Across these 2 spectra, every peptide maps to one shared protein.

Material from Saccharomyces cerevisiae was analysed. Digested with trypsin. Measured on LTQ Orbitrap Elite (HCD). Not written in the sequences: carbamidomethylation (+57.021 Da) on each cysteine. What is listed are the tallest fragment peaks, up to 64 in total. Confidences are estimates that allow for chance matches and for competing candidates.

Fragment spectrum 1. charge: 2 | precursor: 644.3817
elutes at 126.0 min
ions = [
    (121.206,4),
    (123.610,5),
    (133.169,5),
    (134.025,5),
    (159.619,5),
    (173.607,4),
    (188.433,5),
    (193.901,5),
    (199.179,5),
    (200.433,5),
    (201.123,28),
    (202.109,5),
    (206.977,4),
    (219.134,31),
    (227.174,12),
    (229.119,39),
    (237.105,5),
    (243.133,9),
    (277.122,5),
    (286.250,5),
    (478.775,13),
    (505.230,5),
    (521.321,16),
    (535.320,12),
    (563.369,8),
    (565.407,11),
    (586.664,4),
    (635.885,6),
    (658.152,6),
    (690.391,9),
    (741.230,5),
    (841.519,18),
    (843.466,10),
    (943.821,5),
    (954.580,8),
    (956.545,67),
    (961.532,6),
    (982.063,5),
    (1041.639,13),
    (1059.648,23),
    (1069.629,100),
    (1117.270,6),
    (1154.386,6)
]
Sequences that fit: {"VEFEKPLLLLS": "99%"}
Labelled peaks: int. LL-CO at 199.179; a2 at 201.123; y2 at 219.134; int. LL at 227.174; b2 at 229.119; int. EF at 277.122; b8²⁺ at 478.775; b4 at 505.230; y9-H2O²⁺ at 521.321; b9²⁺ at 535.320; b7 at 843.466; b8 at 956.545; y9-H2O at 1041.639; y9 at 1059.648; b9 at 1069.629

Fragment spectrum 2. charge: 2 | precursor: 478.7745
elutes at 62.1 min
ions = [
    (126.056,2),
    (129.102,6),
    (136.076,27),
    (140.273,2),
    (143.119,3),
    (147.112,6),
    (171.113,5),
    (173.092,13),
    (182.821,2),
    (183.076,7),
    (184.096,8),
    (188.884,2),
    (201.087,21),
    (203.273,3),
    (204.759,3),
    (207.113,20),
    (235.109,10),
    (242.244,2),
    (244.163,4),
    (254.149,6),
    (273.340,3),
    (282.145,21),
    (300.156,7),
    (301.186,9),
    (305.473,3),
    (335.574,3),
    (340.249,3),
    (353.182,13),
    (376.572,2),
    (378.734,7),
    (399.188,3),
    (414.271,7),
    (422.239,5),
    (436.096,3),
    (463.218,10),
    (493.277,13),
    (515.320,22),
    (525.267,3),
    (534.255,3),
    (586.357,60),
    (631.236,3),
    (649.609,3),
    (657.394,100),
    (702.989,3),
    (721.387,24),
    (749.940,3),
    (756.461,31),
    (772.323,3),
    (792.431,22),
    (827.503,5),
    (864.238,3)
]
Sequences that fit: {"EAVAATLGPK": "99%"}
Labelled peaks: y1-H2O at 129.102; int. AV-CO at 143.119; y1 at 147.112; int. AV at 171.113; a2 at 173.092; b2-H2O at 183.076; b2 at 201.087; y2 at 244.163; b3-H2O at 282.145; b3 at 300.156; y3 at 301.186; b4-H2O at 353.182; y8²⁺ at 378.734; y4 at 414.271; y5 at 515.320; b6-H2O at 525.267; y6 at 586.357; y7 at 657.394; y8 at 756.461; b9-H2O at 792.431; y9 at 827.503

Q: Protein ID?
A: Heat shock protein 60, mitochondrial (HSP60, P19882).

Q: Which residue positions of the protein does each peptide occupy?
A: EAVAATLGPK (46-55), VEFEKPLLLLS (234-244).

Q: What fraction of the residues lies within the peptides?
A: Coverage by residue: 21 of 572 (4%).